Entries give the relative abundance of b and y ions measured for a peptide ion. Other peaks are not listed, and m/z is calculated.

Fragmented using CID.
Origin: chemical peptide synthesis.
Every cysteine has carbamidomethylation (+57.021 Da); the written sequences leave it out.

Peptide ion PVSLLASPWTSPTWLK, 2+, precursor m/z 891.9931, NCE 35
260.197	1	y(2)
284.160	1	b(3)
397.245	1	b(4)
446.276	1	y(3)
509.771	1	y(8)^2
510.329	4	b(5)
547.324	1	y(4)
558.298	1	y(9)^2
581.366	6	b(6)
637.332	1	y(11)^2
644.377	5	y(5)
668.398	26	b(7)
693.874	1	y(12)^2
731.409	5	y(6)
750.417	1	y(13)^2
765.451	1	b(8)
793.932	1	y(14)^2
832.456	2	y(7)
951.530	1	b(9)
1018.536	1	y(8)
1052.578	2	b(10)
1115.588	100	y(9)
1139.609	3	b(11)
1202.620	19	y(10)
1273.658	13	y(11)
1337.710	1	b(13)
1386.742	4	y(12)
1499.826	1	y(13)
1523.789	1	b(14)
1586.858	1	y(14)
1636.873	1	b(15)
1685.926	1	y(15)

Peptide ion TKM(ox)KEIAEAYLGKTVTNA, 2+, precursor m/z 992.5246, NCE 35
305.146	2	y(3)
377.185	3	b(3)
404.214	2	y(4)
483.766	1	y(9)^2
505.262	5	y(5)
505.280	5	b(4)
509.766	1	b(9)^2
519.285	1	y(10)^2
591.297	1	b(10)^2
619.325	2	y(12)^2
633.357	9	y(6)
634.323	8	b(5)
647.839	1	b(11)^2
676.350	12	b(12)^2
690.378	35	y(7)
740.388	9	y(14)^2
740.397	9	b(13)^2
747.407	22	b(6)
790.921	12	b(14)^2
803.462	28	y(8)
804.436	23	y(15)^2
818.444	16	b(7)
840.455	60	b(15)^2
877.953	18	y(16)^2
890.979	54	b(16)^2
942.001	9	y(17)^2
947.487	100	b(8)
948.001	100	b(17)^2
966.525	41	y(9)
1018.524	19	b(9)
1037.563	30	y(10)
1166.605	21	y(11)
1181.587	28	b(10)
1237.642	27	y(12)
1294.671	44	b(11)
1350.726	22	y(13)
1351.693	15	b(12)
1479.769	24	y(14)
1479.788	24	b(13)
1580.835	2	b(14)
1607.864	8	y(15)
1679.904	5	b(15)
1754.899	2	y(16)

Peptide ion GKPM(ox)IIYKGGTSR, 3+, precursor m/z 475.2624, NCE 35
142.092	1	b(3)^2
175.119	1	y(1)
182.103	1	y(3)^2
186.124	5	b(2)
239.124	1	y(5)^2
262.151	1	y(2)
272.152	1	b(5)^2
283.176	1	b(3)
303.172	1	y(6)^2
328.694	1	b(6)^2
363.199	1	y(3)
384.704	1	y(7)^2
410.225	1	b(7)^2
420.220	1	y(4)
430.212	1	b(4)
441.246	1	y(8)^2
477.242	1	y(5)
497.788	1	y(9)^2
502.784	1	b(9)^2
531.294	1	b(10)^2
543.296	1	b(5)
571.305	1	y(10)^2
605.337	2	y(6)
619.832	100	y(11)^2
656.380	1	b(6)
683.879	1	y(12)^2
768.400	1	y(7)
819.443	2	b(7)
881.484	1	y(8)
947.538	1	b(8)
994.568	1	y(9)
1141.603	1	y(10)

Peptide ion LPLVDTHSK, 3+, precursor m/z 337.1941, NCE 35
147.113	1	y(1)
186.106	1	y(3)^2
211.144	9	b(2)
234.145	2	y(2)
236.629	41	y(4)^2
294.143	3	y(5)^2
324.228	1	b(3)
343.677	2	y(6)^2
371.204	1	y(3)
388.719	1	b(7)^2
400.219	22	y(7)^2
423.297	1	b(4)
432.235	1	b(8)^2
448.745	100	y(8)^2
472.251	2	y(4)
538.324	11	b(5)
587.278	6	y(5)
639.371	1	b(6)
686.347	4	y(6)
799.431	1	y(7)

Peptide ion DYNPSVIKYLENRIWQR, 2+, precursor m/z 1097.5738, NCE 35
393.140	1	b(3)
459.240	1	b(8)^2
489.257	4	y(3)
490.193	2	b(4)
557.809	1	y(8)^2
577.225	1	b(5)
597.314	1	b(10)^2
602.341	5	y(4)
639.341	1	y(9)^2
676.294	2	b(6)
703.389	3	y(10)^2
758.442	1	y(5)
759.931	3	y(11)^2
789.378	2	b(7)
796.907	1	b(13)^2
809.465	3	y(12)^2
852.981	1	y(13)^2
853.449	1	b(14)^2
872.485	17	y(6)
901.507	11	y(14)^2
917.473	1	b(8)
946.489	1	b(15)^2
958.529	9	y(15)^2
1001.528	3	y(7)
1010.518	6	b(16)^2
1040.060	100	y(16)^2
1080.536	13	b(9)
1114.612	2	y(8)
1193.620	2	b(10)
1277.675	3	y(9)
1322.663	5	b(11)
1405.770	2	y(10)
1436.706	1	b(12)
1518.854	2	y(11)
1592.807	2	b(13)
1617.922	1	y(12)
1704.954	1	y(13)
1705.891	1	b(14)
1802.007	1	y(14)
1891.970	1	b(15)
1916.050	1	y(15)

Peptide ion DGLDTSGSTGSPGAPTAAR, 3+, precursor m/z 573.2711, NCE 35
173.056	1	b(2)
175.119	1	y(1)
209.624	1	y(4)^2
246.156	1	y(2)
258.150	11	y(5)^2
286.140	2	b(3)
293.669	1	y(6)^2
317.193	1	y(3)
370.706	100	y(8)^2
401.167	1	b(4)
414.222	5	y(9)^2
418.241	3	y(4)
442.733	1	y(10)^2
493.257	1	y(11)^2
502.214	1	b(5)
515.294	59	y(5)
536.773	1	y(12)^2
565.283	3	y(13)^2
586.331	4	y(6)
589.246	1	b(6)
608.799	2	y(14)^2
643.352	12	y(7)
646.268	1	b(7)
659.323	1	y(15)^2
716.837	3	y(16)^2
733.300	1	b(8)
740.405	18	y(8)
773.379	1	y(17)^2
827.437	1	y(9)
834.348	1	b(9)
884.458	1	y(10)
891.369	1	b(10)
978.401	18	b(11)
1072.538	1	y(12)
1075.454	1	b(12)
1132.475	1	b(13)
1203.512	2	b(14)

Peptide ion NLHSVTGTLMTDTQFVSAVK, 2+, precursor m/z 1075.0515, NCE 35
317.218	2	y(3)
365.193	10	b(3)
404.250	15	y(4)
452.225	9	b(4)
503.319	6	y(5)
527.771	1	b(10)^2
551.294	14	b(5)
578.295	1	b(11)^2
650.387	13	y(6)
652.341	21	b(6)
670.350	1	y(12)^2
686.332	1	b(13)^2
709.363	8	b(7)
749.385	1	y(14)^2
750.362	3	b(14)^2
778.446	8	y(7)
799.908	1	y(15)^2
810.410	19	b(8)
823.896	3	b(15)^2
849.443	1	y(16)^2
873.430	3	b(16)^2
879.493	42	y(8)
892.959	1	y(17)^2
916.946	1	b(17)^2
923.495	33	b(9)
994.520	33	y(9)
1054.535	34	b(10)
1095.568	64	y(10)
1155.583	14	b(11)
1226.609	100	y(11)
1270.610	24	b(12)
1339.693	46	y(12)
1371.657	4	b(13)
1440.740	30	y(13)
1497.762	80	y(14)
1499.716	13	b(14)
1598.809	99	y(15)
1646.784	8	b(15)
1697.878	22	y(16)
1745.853	23	b(16)
1784.910	40	y(17)
1832.885	5	b(17)
1903.922	3	b(18)
1921.969	1	y(18)

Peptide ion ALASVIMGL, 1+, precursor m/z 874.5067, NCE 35
256.166	1	b(3)
320.164	3	y(3)
343.198	4	b(4)
433.248	15	y(4)
442.266	32	b(5)
532.316	5	y(5)
555.350	99	b(6)
619.348	8	y(6)
686.391	100	b(7)
690.385	9	y(7)
743.412	93	b(8)
803.470	1	y(8)

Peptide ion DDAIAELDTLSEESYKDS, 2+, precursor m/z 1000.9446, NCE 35
302.098	6	b(3)
349.172	14	y(3)
415.182	10	b(4)
486.219	7	b(5)
512.235	8	y(4)
529.238	1	y(9)^2
599.267	25	y(5)
615.262	15	b(6)
637.275	1	y(11)^2
728.310	47	y(6)
728.346	47	b(7)
758.339	27	y(13)^2
793.857	2	y(14)^2
843.373	11	b(8)
850.399	4	y(15)^2
857.352	24	y(7)
885.918	4	y(16)^2
890.910	5	b(16)^2
944.384	100	y(8)
944.421	100	b(9)
948.423	62	b(17)^2
1057.468	55	y(9)
1057.505	55	b(10)
1144.537	16	b(11)
1158.516	21	y(10)
1273.543	46	y(11)
1273.579	46	b(12)
1386.627	25	y(12)
1402.622	28	b(13)
1489.654	10	b(14)
1515.670	16	y(13)
1586.707	28	y(14)
1652.717	16	b(15)
1699.791	1	y(15)
1770.828	1	y(16)
1780.812	4	b(16)
1895.839	1	b(17)

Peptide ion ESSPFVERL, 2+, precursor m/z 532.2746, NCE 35
217.082	4	b(2)
258.661	1	y(4)^2
288.203	19	y(2)
304.114	4	b(3)
332.195	1	y(5)^2
380.721	75	y(6)^2
401.167	2	b(4)
417.246	100	y(3)
424.237	23	y(7)^2
466.727	7	b(8)^2
516.314	37	y(4)
548.235	1	b(5)
647.304	3	b(6)
663.382	6	y(5)
760.435	24	y(6)
776.346	1	b(7)
847.467	6	y(7)
932.447	1	b(8)
934.499	1	y(8)

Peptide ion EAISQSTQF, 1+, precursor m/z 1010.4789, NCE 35
294.145	2	y(2)
314.171	2	b(3)
395.193	3	y(3)
401.203	3	b(4)
482.225	13	y(4)
529.262	25	b(5)
610.283	17	y(5)
616.294	15	b(6)
697.315	59	y(6)
717.341	26	b(7)
810.399	38	y(7)
845.400	100	b(8)
881.436	1	y(8)